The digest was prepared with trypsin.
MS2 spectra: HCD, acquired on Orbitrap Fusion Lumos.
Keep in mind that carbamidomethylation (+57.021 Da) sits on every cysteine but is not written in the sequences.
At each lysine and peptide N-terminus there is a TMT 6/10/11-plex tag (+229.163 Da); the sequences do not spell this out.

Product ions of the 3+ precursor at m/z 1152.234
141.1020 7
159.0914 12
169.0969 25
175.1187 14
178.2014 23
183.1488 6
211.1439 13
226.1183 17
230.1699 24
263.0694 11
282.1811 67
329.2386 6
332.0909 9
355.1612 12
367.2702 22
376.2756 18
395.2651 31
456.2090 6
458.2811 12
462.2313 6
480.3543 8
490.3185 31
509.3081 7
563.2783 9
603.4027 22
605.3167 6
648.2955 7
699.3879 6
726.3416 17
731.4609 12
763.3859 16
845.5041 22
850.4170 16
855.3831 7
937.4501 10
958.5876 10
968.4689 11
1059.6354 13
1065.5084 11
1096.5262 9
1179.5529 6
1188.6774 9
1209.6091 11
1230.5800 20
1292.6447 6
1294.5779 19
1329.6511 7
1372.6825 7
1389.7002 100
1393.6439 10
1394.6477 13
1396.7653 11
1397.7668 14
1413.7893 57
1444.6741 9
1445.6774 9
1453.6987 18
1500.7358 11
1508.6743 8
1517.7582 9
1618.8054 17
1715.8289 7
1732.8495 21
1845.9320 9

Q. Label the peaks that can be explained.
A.
376.2756 → y1 +K
490.3185 → y2 +N
603.4027 → y3 +I
731.4609 → y4 +Q
845.5041 → y5 +N
958.5876 → y6 +L
1059.6354 → y7 +T
1188.6774 → y8 +E
1413.7893 → y10 +PQ
329.2386 → b1 +V
458.2811 → b2 +E
605.3167 → b3 +M(ox)
763.3859 → b5 +GT
850.4170 → b6 +S
937.4501 → b7 +S
1065.5084 → b8 +Q
1179.5529 → b9 +N
1294.5779 → b10 +D
1393.6439 → b11 +V
1508.6743 → b12 +D
1396.7653 → y10-NH3
699.3879 → b5-CH4SO
1230.5800 → b10-CH4SO
1329.6511 → b11-CH4SO
1444.6741 → b12-CH4SO
355.1612 → internal PQE
456.2090 → internal PQET
159.0914 → imm. W
230.1699 → intact tag
1394.6477 → b11+i
1397.7668 → y10-NH3+i
1445.6774 → b12-CH4SO+i

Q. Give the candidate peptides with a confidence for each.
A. {"VEM(ox)GTSSQNDVDM(ox)SWIPQETLNQINK": "secure"}

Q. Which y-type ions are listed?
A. y1, y2, y3, y4, y5, y6, y7, y8 and y10.

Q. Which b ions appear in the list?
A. b1, b2, b3, b5, b6, b7, b8, b9, b10, b11 and b12.

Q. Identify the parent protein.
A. Translocon-associated protein subunit alpha (Ssr1, Q9CY50), residues 241 to 266.

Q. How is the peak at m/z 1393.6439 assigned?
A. Assignment for m/z 1393.6439: b11, i.e. the first 11 residues (VEMGTSSQNDV), charge 1+.